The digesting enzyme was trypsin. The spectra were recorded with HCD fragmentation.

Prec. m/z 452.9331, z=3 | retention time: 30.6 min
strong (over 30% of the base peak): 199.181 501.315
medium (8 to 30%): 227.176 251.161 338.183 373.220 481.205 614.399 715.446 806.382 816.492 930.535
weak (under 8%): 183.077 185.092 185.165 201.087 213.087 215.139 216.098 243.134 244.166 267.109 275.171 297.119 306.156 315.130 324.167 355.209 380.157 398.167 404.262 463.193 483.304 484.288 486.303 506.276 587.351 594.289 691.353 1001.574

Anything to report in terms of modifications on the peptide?
Modifications to report: none.

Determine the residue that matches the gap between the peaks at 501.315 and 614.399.
Observed difference: 113.084. Matching residue: leucine or isoleucine (L/I). Residue mass: 113.084.

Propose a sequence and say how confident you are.
  LIEANTTIPTRK (confidence 99%)

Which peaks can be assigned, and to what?
183.077: EA-H2O internal, 199.181: a2, 201.087: EA internal, 215.139: TI internal, 216.098: NT internal, 227.176: b2, 243.134: IE internal, 251.161: y4²⁺, 297.119: EAN-H2O internal, 315.130: EAN internal, 355.209: PTR internal, 404.262: y3, 483.304: y4-H2O, 484.288: y4-NH3, 501.315: y4, 614.399: y5, 715.446: y6, 816.492: y7, 930.535: y8, 1001.574: y9

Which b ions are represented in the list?
b2.

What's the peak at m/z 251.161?
m/z 251.161 is labelled y4²⁺, which refers to the last 4 residues (PTRK), charge 2+.